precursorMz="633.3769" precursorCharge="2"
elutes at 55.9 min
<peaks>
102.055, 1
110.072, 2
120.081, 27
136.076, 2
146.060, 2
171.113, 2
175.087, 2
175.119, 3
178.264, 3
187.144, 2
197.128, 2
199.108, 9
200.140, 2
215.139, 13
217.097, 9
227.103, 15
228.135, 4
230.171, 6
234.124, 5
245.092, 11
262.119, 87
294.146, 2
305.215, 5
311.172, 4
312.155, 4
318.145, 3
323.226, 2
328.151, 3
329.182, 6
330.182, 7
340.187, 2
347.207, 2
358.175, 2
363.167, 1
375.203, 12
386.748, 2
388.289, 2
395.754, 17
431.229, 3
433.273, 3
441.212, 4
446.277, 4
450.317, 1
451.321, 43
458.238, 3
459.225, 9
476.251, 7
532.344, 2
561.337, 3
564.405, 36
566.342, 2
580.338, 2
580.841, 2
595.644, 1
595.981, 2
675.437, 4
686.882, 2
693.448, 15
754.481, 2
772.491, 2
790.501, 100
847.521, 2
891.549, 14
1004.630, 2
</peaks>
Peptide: FNITPEIK[+304.2071] - 99%
Mods: a TMTpro tag on K8; Chemical formula: C53[13C]7H97N11[15N]2O16; Precursor mass error: +3.2 ppm; Share of listed intensity explained: 86%; Cleavages seen: 6 of 7; Species: Mus musculus; Stretches of unproven order: F1-N2
Matched peaks:
451.32  y1
564.41  y2
693.45  y3
790.50  y4
395.75  y4^2
891.55  y5
446.28  y5^2
1004.63  y6
262.12  b2
375.20  b3
476.25  b4
675.44  y3-18
772.49  y4-18
386.75  y4-18^2
245.09  b2-17
358.18  b3-17
458.24  b4-18
459.23  b4-17
234.12  a2
347.21  a3
171.11  internal TP-28
187.14  internal IT-28
197.13  internal IT-18
199.11  internal TP
200.14  internal NI-28
215.14  internal IT
227.10  internal PE
228.14  internal NI
311.17  internal NIT-18
328.15  internal TPE
329.18  internal NIT
340.19  internal PEI
102.06  imm E
120.08  imm F
305.22  intact tag

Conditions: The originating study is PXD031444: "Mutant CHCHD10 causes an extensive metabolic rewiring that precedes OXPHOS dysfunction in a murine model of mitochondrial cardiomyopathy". The sample was prepared from Mus musculus. Proteolysis was carried out with trypsin. Instrument: Orbitrap Fusion Lumos (fragmentation by HCD).